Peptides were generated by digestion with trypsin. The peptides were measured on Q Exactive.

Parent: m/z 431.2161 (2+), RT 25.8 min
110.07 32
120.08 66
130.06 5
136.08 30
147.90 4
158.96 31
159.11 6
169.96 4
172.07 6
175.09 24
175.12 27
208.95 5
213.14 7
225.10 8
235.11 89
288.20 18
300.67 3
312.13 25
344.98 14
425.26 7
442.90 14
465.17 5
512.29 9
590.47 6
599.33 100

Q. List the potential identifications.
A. DFSSHIR
Estimated confidence: 0.99

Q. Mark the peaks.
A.
175.12: y1
288.20: y2
425.26: y3
512.29: y4
599.33: y5
235.11: a2
225.10: int(SH)
312.13: int(SSH)
110.07: H immonium
120.08: F immonium

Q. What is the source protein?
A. Uridylate kinase (HMPREF9195_01489, A0AA87NPX6, Treponema medium), residues 24 to 30.